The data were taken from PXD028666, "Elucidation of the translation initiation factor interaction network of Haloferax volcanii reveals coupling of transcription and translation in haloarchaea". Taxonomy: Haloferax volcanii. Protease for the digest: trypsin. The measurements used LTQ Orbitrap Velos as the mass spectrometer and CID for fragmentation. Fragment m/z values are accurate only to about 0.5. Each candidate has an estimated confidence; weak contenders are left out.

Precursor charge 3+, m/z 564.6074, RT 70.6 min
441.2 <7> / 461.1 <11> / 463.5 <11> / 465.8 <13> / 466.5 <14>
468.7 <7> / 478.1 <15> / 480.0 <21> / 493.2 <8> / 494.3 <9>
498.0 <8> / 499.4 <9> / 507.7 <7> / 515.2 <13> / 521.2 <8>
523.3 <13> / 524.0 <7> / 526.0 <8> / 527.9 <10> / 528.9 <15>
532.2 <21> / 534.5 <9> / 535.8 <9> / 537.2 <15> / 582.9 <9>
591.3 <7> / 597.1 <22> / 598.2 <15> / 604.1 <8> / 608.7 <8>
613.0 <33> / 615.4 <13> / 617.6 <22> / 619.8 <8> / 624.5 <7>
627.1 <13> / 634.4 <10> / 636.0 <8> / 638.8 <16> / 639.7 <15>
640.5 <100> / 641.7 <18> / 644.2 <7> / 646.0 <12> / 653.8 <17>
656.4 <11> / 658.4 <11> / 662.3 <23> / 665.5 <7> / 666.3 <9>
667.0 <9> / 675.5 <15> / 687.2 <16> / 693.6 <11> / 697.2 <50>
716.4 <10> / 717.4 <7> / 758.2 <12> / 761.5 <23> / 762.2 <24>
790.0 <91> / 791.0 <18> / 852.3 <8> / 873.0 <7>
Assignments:
465.8,y7^2+
523.3,y8^2+
597.1,y9^2+
640.5,y10^2+
697.2,y11^2+
761.5,y12^2+
790.0,y13^2+
762.2,b7
Candidate: LGEISM[+15.9949]DMPELERR (95%)
Mods: oxidation on M6; Chemical formula: C69H118N20O25S2; Calculated mass: 1690.8018 Da; Intensity explained: 34%; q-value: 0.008; Protein match: Elongation factor 2 (fusA, A0A558GC71); Measured neutral mass: 1690.800 Da; Order taken from the database: M8-R14